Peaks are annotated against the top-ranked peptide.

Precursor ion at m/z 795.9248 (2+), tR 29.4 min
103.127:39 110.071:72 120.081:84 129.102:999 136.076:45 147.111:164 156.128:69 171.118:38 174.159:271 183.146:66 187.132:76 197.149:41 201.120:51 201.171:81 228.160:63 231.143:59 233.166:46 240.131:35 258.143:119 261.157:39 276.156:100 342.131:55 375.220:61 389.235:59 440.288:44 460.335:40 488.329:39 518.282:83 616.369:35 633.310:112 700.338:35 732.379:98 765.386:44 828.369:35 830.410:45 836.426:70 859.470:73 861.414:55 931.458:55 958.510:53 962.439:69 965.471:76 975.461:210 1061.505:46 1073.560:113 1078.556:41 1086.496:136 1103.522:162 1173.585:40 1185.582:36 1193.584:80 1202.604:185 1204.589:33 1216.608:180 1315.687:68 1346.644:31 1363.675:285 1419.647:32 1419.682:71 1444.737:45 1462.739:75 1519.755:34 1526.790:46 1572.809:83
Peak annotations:
- 120.081: imm F
- 129.102: y1-H2O
- 147.111: y1
- 258.143: y2-H2O
- 276.156: y2
- 389.235: y3
- 488.329: b4
- 518.282: y4
- 633.310: y5
- 732.379: y6
- 859.470: b7
- 861.414: y7
- 975.461: y8
- 1073.560: b9
- 1086.496: y9-NH3
- 1103.522: y9
- 1185.582: b10-NH3
- 1202.604: b10
- 1216.608: y10
- 1315.687: b11
- 1346.644: y11-NH3
- 1363.675: y11
- 1444.737: b12
- 1462.739: y12
Likeliest peptide: KVFLQNEVDEIEK (0.99)
Formula: C71H115N17O24; Cleavages seen: 12 of 12; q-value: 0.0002

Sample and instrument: Enzymatic digestion was performed using trypsin.